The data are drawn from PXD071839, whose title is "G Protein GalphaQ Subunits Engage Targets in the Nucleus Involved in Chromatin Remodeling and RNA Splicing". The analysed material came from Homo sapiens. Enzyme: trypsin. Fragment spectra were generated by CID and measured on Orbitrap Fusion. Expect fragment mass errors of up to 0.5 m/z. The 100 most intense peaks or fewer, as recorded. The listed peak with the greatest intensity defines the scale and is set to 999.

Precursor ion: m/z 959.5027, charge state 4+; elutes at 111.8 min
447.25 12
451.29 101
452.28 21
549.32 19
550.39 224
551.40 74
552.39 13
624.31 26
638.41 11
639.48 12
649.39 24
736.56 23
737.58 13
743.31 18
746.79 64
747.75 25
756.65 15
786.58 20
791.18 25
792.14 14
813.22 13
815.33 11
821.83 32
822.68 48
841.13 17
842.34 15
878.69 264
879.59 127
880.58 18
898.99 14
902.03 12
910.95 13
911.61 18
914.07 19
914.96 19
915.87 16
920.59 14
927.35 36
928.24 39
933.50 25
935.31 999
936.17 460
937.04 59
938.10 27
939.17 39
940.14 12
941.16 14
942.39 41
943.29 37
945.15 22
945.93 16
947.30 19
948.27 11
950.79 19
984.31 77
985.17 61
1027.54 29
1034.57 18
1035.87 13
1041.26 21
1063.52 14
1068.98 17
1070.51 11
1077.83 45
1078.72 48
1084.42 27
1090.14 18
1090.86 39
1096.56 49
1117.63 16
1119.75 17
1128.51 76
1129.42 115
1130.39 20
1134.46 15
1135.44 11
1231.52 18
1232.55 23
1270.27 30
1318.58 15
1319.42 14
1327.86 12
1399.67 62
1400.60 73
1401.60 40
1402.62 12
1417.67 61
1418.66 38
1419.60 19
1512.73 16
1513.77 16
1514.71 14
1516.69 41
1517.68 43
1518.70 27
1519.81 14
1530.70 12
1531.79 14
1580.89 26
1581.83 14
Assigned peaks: 451.29 y1 +K[TMTpro]; 550.39 y2 +V; 736.56 y4 +SV; 1580.89 y12; 878.69 b12^2+; 1077.83 b16^2+; 935.31 b13^2+ or y15^2+; 452.28 y1 13C; 551.40 y2 13C; 737.58 y4 13C; 1581.83 y12 13C
Peptide matches: {"[TMTpro]-NK[TMTpro]DSGSDTASAIIPSTTPSVDSDDESVVK[TMTpro]": "fairly high"}
Modifications: a TMTpro tag on the N-terminus, a TMTpro tag on K2 and a TMTpro tag on K29
Calculated mass: 3833.9840 Da
Mass error: -0.6 ppm
Explained intensity: 38%
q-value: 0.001
From protein: Rab11 family-interacting protein 1 (RAB11FIP1, Q6WKZ4)
Location: 181-209
Organism: Homo sapiens
Residues whose order the peaks leave open: N1-I12, I13-T16, P18-E25, S26-V27